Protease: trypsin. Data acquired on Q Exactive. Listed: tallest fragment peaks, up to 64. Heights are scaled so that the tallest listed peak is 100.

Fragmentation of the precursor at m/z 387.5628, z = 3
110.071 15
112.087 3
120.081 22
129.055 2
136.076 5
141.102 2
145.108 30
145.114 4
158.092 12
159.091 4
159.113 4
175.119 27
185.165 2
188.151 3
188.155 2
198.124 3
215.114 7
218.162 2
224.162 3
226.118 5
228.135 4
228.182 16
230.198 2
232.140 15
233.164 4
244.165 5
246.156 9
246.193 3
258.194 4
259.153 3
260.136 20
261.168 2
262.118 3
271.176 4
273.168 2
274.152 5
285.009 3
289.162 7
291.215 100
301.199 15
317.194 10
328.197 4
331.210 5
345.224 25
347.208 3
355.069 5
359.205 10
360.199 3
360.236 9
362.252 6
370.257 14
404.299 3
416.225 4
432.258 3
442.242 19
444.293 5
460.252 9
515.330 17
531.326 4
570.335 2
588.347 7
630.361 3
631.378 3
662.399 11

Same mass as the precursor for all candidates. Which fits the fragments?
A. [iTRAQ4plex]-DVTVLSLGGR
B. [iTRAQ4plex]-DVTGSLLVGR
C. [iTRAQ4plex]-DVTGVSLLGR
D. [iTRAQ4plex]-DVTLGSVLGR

The answer is D.

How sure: very strong, 99%
Fragment annotation: 145.108 (cleaved tag), 175.119 (y1), 345.224 (y3), 260.136 (b1), 442.242 (b3-H2O), 232.140 (y2), 158.092 (y1-NH3), 359.205 (b2), 460.252 (b3), 588.347 (y6), 215.114 (y2-NH3), 331.210 (a2), 444.293 (y4), 328.197 (y3-NH3), 531.326 (y5), 432.258 (a3), 630.361 (b5), 112.087 (R-NH3 immonium), 570.335 (y6-H2O)